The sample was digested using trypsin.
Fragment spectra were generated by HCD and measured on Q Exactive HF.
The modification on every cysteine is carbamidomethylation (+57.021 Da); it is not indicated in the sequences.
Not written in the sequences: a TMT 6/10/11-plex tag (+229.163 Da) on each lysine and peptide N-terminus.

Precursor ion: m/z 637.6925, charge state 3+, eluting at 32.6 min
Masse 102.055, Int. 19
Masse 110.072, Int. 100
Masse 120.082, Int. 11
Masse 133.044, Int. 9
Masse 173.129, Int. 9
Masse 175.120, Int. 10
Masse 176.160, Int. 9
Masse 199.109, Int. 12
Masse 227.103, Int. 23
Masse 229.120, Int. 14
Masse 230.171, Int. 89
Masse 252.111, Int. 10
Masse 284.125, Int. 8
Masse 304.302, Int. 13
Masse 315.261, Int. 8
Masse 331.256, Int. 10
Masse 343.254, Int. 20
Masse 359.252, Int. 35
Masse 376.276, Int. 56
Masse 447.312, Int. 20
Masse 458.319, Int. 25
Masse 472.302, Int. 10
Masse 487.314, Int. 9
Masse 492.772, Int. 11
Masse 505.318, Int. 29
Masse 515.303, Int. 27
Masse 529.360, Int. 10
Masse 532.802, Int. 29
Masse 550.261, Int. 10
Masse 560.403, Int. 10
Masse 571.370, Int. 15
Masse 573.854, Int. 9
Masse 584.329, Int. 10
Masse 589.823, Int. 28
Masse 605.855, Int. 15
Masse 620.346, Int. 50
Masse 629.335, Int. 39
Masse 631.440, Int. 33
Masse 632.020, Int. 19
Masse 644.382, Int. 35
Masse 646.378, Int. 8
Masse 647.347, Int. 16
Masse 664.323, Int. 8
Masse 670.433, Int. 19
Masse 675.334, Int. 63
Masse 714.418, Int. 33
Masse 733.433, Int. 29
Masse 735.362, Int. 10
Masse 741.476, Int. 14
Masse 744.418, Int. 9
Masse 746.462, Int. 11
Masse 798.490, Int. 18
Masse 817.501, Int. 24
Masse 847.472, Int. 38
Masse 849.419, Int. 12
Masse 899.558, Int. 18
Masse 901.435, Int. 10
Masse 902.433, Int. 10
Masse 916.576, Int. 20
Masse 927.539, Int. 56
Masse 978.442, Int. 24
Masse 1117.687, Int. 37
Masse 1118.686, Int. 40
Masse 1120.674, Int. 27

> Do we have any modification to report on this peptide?
No modification to report.

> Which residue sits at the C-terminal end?
Lysine, i.e. K.

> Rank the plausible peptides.
IEVVAGEHNIDEK (99%)

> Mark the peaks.
imm(E) = 102.055; imm(H) = 110.072; int. EV = 229.120; intact tag = 230.171; int. HN = 252.111; a1 = 315.261; b1 = 343.254; y1-NH3 = 359.252; y1 = 376.276; b2 = 472.302; y2-H2O = 487.314; y6^2 = 492.772; y2 = 505.318; b8^2 = 532.802; b3 = 571.370; b9^2 = 589.823; y3 = 620.346; parent-NH3^3 = 632.020; b4 = 670.433; y4 = 733.433; b5 = 741.476; b6 = 798.490; y5 = 847.472; b7 = 927.539

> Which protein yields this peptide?
Coagulation factor IX (F9, P16296), residues 276 to 288.

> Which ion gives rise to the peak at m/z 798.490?
The ion observed at m/z 798.490 is b6. It represents the first 6 residues (IEVVAG), charge 1+.